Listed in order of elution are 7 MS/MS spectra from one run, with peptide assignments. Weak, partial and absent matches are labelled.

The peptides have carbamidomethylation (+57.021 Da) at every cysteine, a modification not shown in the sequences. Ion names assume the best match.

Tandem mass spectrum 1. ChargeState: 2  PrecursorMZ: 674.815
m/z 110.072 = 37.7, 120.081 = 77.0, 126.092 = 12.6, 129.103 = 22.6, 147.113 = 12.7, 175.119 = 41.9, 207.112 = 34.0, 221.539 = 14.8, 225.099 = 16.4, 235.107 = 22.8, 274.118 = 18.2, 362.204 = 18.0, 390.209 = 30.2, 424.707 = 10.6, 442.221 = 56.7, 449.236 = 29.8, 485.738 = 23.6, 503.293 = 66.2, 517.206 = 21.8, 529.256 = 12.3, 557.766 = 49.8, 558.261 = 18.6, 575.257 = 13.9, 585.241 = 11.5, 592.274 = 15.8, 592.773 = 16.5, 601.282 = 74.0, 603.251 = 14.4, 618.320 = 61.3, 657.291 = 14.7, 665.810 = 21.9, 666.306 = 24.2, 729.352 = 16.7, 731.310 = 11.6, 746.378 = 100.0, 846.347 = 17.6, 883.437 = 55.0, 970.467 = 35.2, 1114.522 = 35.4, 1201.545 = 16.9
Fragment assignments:
  175.119 y1
  390.209 y3
  503.293 y4
  618.320 y5
  746.378 y6
  883.437 y7
  442.221 y7++
  970.467 y8
  485.738 y8++
  529.256 y9++
  1114.522 y10
  557.766 y10++
  1201.545 y11
  601.282 y11++
  235.107 b2
  603.251 b6
  731.310 b7
  729.352 y6-NH3
  592.274 y11-H2O++
  592.773 y11-NH3++
  274.118 b3-H2O
  585.241 b6-H2O
  207.112 a2
  575.257 a6
  665.810 prec-H2O++
  666.306 prec-NH3++
  225.099 int SH
  110.072 immonium H
  120.081 immonium F
Rank 1: FSGSSHQDLSQR
Confidence in the match: near certain
Lower-ranked matches: none in contention

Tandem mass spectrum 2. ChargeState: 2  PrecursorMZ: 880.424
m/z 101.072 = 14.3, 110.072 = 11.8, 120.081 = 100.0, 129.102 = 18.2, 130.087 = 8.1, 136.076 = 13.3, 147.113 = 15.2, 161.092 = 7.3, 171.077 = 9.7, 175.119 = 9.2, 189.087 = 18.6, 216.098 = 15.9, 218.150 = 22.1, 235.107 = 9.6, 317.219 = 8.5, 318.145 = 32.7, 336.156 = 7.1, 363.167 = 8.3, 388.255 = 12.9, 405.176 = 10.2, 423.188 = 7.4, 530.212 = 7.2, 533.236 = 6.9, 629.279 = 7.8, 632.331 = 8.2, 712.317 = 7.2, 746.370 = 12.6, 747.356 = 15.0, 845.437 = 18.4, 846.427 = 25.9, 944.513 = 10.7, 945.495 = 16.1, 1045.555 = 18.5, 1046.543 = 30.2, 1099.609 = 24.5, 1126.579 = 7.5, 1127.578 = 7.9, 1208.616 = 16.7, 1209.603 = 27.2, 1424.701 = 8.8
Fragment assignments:
  147.113 y1
  218.150 y2
  317.219 y3
  388.255 y4
  632.331 y6
  747.356 y7
  846.427 y8
  945.495 y9
  1046.543 y10
  1209.603 y11
  1424.701 y13
  189.087 b2
  336.156 b3
  423.188 b4
  129.102 y1-H2O
  130.087 y1-NH3
  171.077 b2-H2O
  318.145 b3-H2O
  405.176 b4-H2O
  533.236 b5-H2O
  161.092 a2
  216.098 int SQ
  235.107 int FS
  363.167 int FSQ
  101.072 immonium Q
  120.081 immonium F
  136.076 immonium Y
Rank 1: STFSQYTVVDEN[Deamidated]AVAK
Confidence in the match: near certain
Lower-ranked matches: none in contention

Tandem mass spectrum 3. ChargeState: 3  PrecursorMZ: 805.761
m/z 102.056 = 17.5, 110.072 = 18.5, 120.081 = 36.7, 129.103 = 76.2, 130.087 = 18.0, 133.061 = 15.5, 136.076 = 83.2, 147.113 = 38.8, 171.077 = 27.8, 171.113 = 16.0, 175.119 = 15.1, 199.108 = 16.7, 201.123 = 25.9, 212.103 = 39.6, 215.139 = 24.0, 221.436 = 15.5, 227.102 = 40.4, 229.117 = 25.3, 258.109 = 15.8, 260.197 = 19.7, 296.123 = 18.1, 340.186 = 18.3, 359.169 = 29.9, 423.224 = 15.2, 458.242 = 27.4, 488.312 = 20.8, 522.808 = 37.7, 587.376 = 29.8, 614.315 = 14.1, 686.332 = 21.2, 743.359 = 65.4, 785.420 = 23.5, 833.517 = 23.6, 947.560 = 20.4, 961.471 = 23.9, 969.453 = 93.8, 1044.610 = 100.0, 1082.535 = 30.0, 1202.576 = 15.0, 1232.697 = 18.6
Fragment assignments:
  147.113 y1
  260.197 y2
  488.312 y4
  587.376 y5
  833.517 y7
  947.560 y8
  1044.610 y9
  522.808 y9++
  1232.697 y11
  614.315 b5
  743.359 b6
  969.453 b8
  1082.535 b9
  686.332 b12++
  129.103 y1-H2O
  130.087 y1-NH3
  340.186 b3-NH3
  171.113 int TP-CO
  199.108 int TP
  201.123 int VE-CO
  212.103 int PN
  215.139 int LT
  227.102 int EP
  229.117 int VE
  258.109 int EQ
  458.242 int PNFV
  102.056 immonium E
  120.081 immonium F
Rank 1: KVEEQEPELTSTPNFVVEVIK
Confidence in the match: near certain
Lower-ranked matches: none in contention

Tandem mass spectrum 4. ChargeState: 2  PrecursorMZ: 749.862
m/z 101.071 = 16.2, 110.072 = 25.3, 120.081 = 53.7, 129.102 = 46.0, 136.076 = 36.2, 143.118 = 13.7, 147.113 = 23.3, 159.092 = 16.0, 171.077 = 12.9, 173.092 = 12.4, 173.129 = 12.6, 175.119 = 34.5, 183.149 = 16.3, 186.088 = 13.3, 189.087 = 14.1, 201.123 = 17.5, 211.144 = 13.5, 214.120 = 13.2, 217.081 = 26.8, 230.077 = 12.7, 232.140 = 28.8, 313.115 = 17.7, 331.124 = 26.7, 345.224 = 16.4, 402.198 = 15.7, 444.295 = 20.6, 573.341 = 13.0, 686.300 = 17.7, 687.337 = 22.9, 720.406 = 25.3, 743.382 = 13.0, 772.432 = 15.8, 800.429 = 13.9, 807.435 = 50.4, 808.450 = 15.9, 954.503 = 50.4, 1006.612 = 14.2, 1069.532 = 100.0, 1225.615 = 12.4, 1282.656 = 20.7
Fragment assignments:
  175.119 y1
  232.140 y2
  345.224 y3
  444.295 y4
  573.341 y5
  720.406 y6
  807.435 y7
  954.503 y8
  1069.532 y9
  1225.615 y11
  1282.656 y12
  217.081 b2
  331.124 b4
  313.115 b4-H2O
  189.087 a2
  214.120 int GGV
  230.077 int DGG
  120.081 immonium F
Rank 1: TDGGVDFSFEVIGR
Confidence in the match: near certain
Lower-ranked matches: none in contention

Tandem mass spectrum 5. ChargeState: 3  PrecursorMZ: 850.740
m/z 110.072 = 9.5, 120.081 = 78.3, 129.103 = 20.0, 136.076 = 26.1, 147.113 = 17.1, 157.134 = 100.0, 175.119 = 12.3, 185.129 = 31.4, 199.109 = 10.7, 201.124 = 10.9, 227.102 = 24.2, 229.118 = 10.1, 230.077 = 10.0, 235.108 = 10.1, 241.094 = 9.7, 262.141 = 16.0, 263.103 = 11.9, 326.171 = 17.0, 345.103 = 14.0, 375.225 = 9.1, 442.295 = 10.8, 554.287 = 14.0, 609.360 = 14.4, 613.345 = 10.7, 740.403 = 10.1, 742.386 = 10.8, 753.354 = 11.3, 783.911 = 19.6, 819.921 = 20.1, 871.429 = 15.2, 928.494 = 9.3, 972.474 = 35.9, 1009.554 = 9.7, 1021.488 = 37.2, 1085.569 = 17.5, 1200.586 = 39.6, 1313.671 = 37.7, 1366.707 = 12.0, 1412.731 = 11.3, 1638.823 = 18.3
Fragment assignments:
  175.119 y1
  613.345 y5
  742.386 y6
  871.429 y7
  972.474 y8
  1085.569 y9
  1200.586 y10
  1313.671 y11
  1412.731 y12
  1638.823 y14
  819.921 y14++
  263.103 b2
  235.108 a2
  199.109 int PE-CO
  201.124 int SI
  227.102 int PE
  229.118 int EV
  326.171 int PEV
  110.072 immonium H
  120.081 immonium F
  136.076 immonium Y
Rank 1: FDN[Deamidated]GSIYNPEVLDITEETLHSR
Confidence in the match: very likely
Lower-ranked matches: FDNGSIYN[Deamidated]PEVLDITEETLHSR - long shot
Same sequence; the site is what is uncertain.

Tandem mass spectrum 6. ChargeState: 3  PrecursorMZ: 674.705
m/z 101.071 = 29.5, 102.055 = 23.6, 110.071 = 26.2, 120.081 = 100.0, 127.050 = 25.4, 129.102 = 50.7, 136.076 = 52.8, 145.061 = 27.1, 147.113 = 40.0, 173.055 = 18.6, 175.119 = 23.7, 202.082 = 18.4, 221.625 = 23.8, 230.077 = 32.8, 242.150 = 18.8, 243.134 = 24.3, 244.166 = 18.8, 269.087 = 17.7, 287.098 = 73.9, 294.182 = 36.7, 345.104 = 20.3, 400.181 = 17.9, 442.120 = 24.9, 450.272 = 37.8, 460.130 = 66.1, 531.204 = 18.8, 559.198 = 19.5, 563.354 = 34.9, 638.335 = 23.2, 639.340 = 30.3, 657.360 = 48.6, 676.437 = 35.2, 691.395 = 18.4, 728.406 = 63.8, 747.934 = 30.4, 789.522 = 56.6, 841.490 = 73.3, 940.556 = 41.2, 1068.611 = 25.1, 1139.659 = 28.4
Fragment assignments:
  147.113 y1
  244.166 y2
  657.360 y5
  728.406 y6
  841.490 y7
  940.556 y8
  1068.611 y9
  1139.659 y10
  691.395 y12++
  747.934 y13++
  173.055 b2
  287.098 b3
  400.181 b4
  129.102 y1-H2O
  269.087 b3-H2O
  145.061 a2
  101.071 immonium Q
  102.055 immonium E
Rank 1: N[Deamidated]GNLQLELAQVLAQERPK
Confidence in the match: near certain
Lower-ranked matches: none in contention

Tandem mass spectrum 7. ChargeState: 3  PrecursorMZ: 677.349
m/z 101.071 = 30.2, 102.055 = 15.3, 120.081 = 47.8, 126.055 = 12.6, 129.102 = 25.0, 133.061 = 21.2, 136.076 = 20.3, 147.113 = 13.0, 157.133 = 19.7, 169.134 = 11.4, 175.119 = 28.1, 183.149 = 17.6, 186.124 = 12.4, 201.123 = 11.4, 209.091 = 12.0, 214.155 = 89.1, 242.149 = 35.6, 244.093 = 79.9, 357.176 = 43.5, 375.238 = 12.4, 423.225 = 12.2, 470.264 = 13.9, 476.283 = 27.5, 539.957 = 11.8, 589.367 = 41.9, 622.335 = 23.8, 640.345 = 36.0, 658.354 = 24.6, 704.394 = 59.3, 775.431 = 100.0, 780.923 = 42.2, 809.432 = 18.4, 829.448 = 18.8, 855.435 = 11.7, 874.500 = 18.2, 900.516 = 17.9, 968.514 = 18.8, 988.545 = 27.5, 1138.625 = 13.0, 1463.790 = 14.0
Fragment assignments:
  175.119 y1
  375.238 y3
  476.283 y4
  589.367 y5
  704.394 y6
  775.431 y7
  874.500 y8
  988.545 y9
  244.093 b2
  357.176 b3
  470.264 b4
  201.123 int SL
  214.155 int QL-CO
  242.149 int QL
  101.071 immonium Q
  102.055 immonium E
Rank 1: N[Deamidated]QLLQEDSLNVADLTSLR
Confidence in the match: toss-up
Lower-ranked matches: NQ[Deamidated]LLQEDSLNVADLTSLR - toss-up
Same sequence; the site is what is uncertain.

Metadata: Taxonomy: Homo sapiens. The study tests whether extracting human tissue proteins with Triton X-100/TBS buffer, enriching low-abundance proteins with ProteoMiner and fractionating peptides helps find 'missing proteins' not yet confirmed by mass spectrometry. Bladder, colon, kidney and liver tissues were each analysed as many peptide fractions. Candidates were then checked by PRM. Recorded for this sample: material: liver tissue; method: LC-MS/MS, Q Exactive HF. MS2 fragmentation method: HCD.